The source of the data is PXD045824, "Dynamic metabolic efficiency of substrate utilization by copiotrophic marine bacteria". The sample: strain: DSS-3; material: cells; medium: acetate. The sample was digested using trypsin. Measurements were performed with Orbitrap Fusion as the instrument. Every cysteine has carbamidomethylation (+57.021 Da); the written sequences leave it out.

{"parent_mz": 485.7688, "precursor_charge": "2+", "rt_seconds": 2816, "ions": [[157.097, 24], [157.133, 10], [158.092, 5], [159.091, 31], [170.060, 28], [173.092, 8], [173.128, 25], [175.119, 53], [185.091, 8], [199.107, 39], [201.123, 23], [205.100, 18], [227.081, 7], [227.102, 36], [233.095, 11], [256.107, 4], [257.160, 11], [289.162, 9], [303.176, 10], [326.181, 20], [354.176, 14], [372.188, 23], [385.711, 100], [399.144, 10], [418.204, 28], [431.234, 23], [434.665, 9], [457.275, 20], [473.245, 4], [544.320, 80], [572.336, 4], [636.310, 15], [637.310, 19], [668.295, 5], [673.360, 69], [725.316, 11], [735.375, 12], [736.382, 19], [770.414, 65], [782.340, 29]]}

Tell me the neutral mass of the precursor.
969.523 Da [(m/z − 1.00728) × 2].

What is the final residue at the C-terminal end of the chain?
That is arginine (R).

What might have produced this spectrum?
LSPELQQR
Confidence: near certain

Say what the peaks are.
175.119  y1
303.176  y2
431.234  y3
544.320  y4
673.360  y5
770.414  y6
385.711  y6^2
201.123  b2
158.092  y1-17
173.128  a2
157.097  int(SP-28)
185.091  int(SP)
199.107  int(PE-28)
227.102  int(PE)
Likely also present: WGGSYENR, charge 2, m/z 484.71; its peaks: y2 289.162, y3 418.204, y5 668.295, y6 725.316, y7 782.340